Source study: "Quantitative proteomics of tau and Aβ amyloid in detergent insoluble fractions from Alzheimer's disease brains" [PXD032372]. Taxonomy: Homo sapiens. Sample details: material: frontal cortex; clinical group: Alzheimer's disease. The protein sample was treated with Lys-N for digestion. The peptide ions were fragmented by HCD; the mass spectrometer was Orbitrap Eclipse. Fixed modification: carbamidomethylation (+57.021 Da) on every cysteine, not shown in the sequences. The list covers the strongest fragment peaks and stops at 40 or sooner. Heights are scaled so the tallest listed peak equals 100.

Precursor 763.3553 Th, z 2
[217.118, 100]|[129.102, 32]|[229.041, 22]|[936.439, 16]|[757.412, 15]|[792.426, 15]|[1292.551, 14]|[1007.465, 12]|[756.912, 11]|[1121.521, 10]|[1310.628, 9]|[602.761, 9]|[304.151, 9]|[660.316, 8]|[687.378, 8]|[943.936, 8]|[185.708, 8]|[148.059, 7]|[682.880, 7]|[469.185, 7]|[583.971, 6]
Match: KSTVEDFEANTSPT
ID confidence: fairly confident
Other contenders: none
PTMs: none
Precursor error: +1.1 ppm
Backbone bonds with an ion: 6 of 13
Protein match: Protein FAM171B (FAM171B, Q6P995)
Organism: Homo sapiens
Precursor neutral mass: 1524.696 Da
Order not fixed by the main ion series: K1-D6, F7-E8, P13-T14
Labelled peaks: 217.118 is y2 | 936.439 is b8 | 1292.551 is b12-NH3 | 1007.465 is b9 | 1121.521 is b10 | 304.151 is y3 | 660.316 is b6